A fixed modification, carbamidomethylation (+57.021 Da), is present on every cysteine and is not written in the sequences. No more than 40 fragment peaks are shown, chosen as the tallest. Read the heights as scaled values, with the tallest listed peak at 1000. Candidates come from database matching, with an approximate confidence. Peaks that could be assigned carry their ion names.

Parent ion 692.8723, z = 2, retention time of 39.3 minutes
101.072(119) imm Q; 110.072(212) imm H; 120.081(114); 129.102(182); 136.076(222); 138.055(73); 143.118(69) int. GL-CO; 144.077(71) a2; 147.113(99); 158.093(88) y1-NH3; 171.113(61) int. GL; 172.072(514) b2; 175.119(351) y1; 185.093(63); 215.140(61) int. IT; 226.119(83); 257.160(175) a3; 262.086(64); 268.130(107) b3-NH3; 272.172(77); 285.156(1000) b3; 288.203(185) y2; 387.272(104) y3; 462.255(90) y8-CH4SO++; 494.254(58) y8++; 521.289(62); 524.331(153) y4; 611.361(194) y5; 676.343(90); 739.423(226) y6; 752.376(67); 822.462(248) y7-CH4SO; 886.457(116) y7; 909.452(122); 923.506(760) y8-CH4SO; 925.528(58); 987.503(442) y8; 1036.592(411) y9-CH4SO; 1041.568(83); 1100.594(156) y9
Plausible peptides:
1. NGLITM(+15.99)QSHVIR: 0.99
Formula: C58H101N19O18S
Calculated monoisotopic mass: 1383.7293 Da
Error: +0.6 ppm
Explained intensity: 80%
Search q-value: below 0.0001
Residues the ladder does not order: N1-G2

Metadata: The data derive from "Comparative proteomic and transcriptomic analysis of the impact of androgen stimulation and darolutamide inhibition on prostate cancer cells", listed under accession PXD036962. Origin (species): Homo sapiens. The sample: strain: VCaP; material: prostate cancer cell line. Proteins were subjected to digestion with trypsin. Mass spectrometer Q Exactive Plus, fragmentation HCD.